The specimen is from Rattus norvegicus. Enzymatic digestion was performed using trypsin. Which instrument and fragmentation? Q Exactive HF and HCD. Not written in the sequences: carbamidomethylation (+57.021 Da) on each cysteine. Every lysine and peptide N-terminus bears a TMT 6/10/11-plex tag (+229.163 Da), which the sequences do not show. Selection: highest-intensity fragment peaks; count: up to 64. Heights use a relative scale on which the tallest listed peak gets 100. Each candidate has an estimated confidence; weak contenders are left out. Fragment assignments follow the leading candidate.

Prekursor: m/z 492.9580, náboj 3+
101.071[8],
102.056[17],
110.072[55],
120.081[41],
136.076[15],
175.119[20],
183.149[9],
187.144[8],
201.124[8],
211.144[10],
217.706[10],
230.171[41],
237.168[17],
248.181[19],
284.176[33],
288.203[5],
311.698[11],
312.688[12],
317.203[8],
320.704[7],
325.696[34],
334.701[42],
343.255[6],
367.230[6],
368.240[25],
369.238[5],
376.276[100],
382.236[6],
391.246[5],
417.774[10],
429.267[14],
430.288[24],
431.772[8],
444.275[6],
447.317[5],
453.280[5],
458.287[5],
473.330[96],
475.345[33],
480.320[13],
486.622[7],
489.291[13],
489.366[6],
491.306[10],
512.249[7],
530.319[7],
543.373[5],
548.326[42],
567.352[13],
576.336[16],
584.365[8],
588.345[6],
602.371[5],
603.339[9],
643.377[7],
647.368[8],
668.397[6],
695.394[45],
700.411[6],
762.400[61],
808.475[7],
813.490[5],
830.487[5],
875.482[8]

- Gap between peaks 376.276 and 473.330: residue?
  Here the gap is 97.054, a match for proline (P) with its residue mass of 97.053.

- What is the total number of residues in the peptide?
  Length: 9 residues.

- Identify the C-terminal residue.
  Lysine, i.e. K.

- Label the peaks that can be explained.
  376.276 y1 +K; 473.330 y2 +P; 237.168 y2^2+; 602.371 y3 +E; 830.487 y5 +DI; 429.267 b2 +AQ; 576.336 b3 +F; 647.368 b4 +A; 762.400 b5 +D; 875.482 b6 +I; 584.365 y3-H2O; 101.071 immonium Q; 102.056 immonium E; 120.081 immonium F; 230.171 tag ion

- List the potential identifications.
  AQFADIEPK [fairly high, 90%]

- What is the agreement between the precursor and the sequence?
  m/z calculated: 492.9536. Resulting error: +8.9 ppm.

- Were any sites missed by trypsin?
  It has none.